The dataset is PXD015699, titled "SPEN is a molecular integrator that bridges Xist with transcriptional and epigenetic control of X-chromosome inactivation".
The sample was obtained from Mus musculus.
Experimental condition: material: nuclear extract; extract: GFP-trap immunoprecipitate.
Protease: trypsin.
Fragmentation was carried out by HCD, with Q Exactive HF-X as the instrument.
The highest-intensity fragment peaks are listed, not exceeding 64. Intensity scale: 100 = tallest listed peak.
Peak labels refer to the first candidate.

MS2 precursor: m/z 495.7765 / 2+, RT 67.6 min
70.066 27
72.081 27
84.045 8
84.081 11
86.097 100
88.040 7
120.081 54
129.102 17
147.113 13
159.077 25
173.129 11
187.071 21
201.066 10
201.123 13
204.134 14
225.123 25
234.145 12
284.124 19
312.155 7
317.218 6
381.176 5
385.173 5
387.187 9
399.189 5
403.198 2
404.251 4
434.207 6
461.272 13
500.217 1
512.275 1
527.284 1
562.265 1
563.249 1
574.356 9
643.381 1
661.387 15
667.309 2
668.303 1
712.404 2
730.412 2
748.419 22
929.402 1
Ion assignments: immonium L/I 86.097, b2-18 225.123, y8 748.419, y1-18 129.102, y7 661.387, y2 204.134, y5 461.272, y1 147.113, internal-IS 201.123, internal-IS-28 173.129, immonium K-17 84.081, y6 574.356, b3-18 312.155, y3 317.218, b4-18 399.189, y4 404.251, y8-18 730.412, b5-18 512.275, y7-18 643.381
Candidate: [Acetyl]-SISSLGSIGK [0.99]
PTMs: acetylation on the N-terminus
Calculated monoisotopic mass: 989.5393 Da
Cleavages seen: 8 of 9
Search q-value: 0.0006
Protein: Zinc finger protein 185 (Zfp185, G5E8W8)
Location: 2-11